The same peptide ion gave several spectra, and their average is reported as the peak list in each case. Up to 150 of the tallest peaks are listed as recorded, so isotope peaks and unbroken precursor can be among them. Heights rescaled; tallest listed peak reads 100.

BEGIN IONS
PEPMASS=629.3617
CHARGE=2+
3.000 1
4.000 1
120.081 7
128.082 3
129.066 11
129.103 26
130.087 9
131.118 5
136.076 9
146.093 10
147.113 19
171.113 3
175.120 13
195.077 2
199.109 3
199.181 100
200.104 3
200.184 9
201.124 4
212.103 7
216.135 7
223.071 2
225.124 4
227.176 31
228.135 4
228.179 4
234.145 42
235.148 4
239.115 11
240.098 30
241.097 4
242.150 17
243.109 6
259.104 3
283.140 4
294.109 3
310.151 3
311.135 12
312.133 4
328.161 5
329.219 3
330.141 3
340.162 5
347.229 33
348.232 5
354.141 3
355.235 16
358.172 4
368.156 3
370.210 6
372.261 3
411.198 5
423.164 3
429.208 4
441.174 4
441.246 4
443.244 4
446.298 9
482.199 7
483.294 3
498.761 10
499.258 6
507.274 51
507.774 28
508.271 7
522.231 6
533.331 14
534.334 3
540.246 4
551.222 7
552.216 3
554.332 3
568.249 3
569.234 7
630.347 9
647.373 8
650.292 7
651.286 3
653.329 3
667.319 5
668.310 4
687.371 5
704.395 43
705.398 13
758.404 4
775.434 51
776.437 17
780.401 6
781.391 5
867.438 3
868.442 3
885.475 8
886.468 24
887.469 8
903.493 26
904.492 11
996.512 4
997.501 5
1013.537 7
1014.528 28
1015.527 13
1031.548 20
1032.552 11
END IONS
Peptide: IIQQAGNSVLSK, probability 99%
Modified residues: none
Theoretical neutral mass: 1256.7089 Da
Intensity explained: 74%
Bond coverage: 10 of 11
Fragment ions: 129.066 is internal AG, 129.103 is y1-H2O, 130.087 is y1-NH3, 147.113 is y1, 199.181 is a2, 200.104 is internal QA, 200.184 is a2 iso1, 201.124 is internal LS, 216.135 is y2-H2O, 227.176 is b2, 228.179 is b2 iso1, 234.145 is y2, 235.148 is y2 iso1, 241.097 is internal GNS-H2O, 242.150 is internal IQ, 243.109 is internal AGN, 259.104 is internal GNS, 328.161 is internal QQA, 329.219 is y3-H2O, 330.141 is internal AGNS, 347.229 is y3, 348.232 is y3 iso1, 355.235 is b3, 358.172 is internal GNSV, 370.210 is internal IQQ, 441.246 is internal IQQA, 443.244 is y9-H2O^2+, 446.298 is y4, 483.294 is b4, 507.274 is y10-H2O^2+, 507.774 is y10-H2O^2+ iso1, 508.271 is y10-H2O^2+ iso2, 533.331 is y5, 534.334 is y5 iso1, 554.332 is b5, 647.373 is y6, 687.371 is y7-NH3, 704.395 is y7, 705.398 is y7 iso1, 758.404 is y8-NH3, 775.434 is y8, 776.437 is y8 iso1, 885.475 is y9-H2O, 886.468 is y9-NH3, 887.469 is y9-NH3 iso1, 903.493 is y9, 904.492 is y9 iso1, 1013.537 is y10-H2O, 1014.528 is y10-NH3, 1015.527 is y10-NH3 iso1, 1031.548 is y10, 1032.552 is y10 iso1

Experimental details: The sample was sourced from Escherichia coli. Spectra were acquired by HCD fragmentation.